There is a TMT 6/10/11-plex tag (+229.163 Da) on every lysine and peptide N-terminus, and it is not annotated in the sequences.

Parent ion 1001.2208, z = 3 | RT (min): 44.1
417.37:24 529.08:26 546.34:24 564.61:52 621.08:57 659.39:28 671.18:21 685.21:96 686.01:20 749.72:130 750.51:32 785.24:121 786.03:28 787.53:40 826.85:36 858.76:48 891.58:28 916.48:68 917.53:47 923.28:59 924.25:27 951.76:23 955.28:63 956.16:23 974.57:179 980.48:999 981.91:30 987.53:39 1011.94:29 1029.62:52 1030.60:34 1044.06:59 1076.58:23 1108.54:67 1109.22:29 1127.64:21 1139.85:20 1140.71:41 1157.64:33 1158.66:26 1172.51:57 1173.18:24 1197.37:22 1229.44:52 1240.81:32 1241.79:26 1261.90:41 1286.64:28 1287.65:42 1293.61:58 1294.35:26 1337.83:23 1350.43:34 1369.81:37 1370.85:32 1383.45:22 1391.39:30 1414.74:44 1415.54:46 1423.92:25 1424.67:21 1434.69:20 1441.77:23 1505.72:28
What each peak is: 417.37 -> y3 +LER, 546.34 -> y4 +E, 659.39 -> y5 +L, 787.53 -> y6 +Q, 916.48 -> y7 +E, 1029.62 -> y8 +L, 1157.64 -> y9 +Q, 1286.64 -> y10 +E, 1127.64 -> b6, 1240.81 -> b7 +L, 685.21 -> b8^2 +Q, 749.72 -> b9^2 +E, 785.24 -> b10^2 +A, 858.76 -> b11^2 +M[Oxidation], 923.28 -> b12^2 +E, 917.53 -> y7 M+1, 1030.60 -> y8 M+1, 1158.66 -> y9 M+1, 1241.79 -> b7 M+1
Peptide candidates:
- VLKEQALQEAM[Oxidation]EQLEQLELER 99%
Modifications: oxidation on M11 | Chemical formula: C124[13C]8H223N31[15N]2O43S | Matched intensity: 26% | Backbone bonds with an ion: 13 of 20 | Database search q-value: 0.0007 | Source protein: Switch-associated protein 70 (SWAP70, Q9UH65) | Observed mass: 3000.641 Da | Residues whose order the peaks leave open: V1-A6, L19-R21

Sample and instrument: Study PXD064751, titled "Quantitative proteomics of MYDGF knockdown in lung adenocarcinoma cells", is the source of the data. The specimen is from Homo sapiens. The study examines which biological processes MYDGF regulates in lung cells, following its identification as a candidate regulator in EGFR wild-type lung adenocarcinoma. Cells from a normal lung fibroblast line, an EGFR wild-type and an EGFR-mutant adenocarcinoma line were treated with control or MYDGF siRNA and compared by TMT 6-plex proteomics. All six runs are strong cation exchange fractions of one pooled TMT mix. Digested with trypsin. The instrument was Orbitrap Fusion Lumos, and the fragmentation method was CID. Low-resolution MS/MS; allow 0.5 m/z on fragment masses.